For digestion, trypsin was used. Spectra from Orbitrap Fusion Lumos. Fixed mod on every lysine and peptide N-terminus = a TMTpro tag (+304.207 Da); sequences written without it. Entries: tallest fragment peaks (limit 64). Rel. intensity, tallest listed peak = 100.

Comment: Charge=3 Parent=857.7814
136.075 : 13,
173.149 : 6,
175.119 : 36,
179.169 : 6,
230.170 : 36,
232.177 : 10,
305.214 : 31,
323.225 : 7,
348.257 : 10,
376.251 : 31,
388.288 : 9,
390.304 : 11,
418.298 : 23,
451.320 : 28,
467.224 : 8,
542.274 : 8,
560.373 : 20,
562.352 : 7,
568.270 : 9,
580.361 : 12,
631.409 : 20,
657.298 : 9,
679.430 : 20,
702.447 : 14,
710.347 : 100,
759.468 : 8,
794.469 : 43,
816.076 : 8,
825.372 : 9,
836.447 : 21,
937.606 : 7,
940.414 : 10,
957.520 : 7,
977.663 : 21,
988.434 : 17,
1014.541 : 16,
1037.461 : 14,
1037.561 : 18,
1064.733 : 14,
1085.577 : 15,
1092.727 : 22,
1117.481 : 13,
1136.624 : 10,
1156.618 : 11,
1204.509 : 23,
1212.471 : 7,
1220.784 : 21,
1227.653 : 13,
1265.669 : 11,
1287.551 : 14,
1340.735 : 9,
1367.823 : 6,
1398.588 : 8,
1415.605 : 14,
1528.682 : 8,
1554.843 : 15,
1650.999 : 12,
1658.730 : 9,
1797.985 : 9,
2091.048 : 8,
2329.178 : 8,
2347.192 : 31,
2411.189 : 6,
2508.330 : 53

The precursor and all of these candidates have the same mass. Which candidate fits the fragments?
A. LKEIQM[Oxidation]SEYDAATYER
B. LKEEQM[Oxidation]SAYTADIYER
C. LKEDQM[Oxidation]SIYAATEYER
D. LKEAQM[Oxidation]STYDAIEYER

Option A, LKEIQM[Oxidation]SEYDAATYER. Compare the matched b and y ions: 12 for A, 3 for B, 3 for C and 3 for D.

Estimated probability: 99%
Marked peaks:
136.075  Y immonium
175.119  y1
305.214  cleaved tag
390.304  a1
418.298  b1
467.224  y3
568.270  y4
710.347  y6
825.372  y7
836.447  prec-CH4SO^3+
988.434  y8
1064.733  a4
1092.727  b4
1117.481  y9
1204.509  y10
1220.784  b5
1287.551  y11-CH4SO
1367.823  b6
1415.605  y12-CH4SO
1528.682  y13-CH4SO
1797.985  b10-CH4SO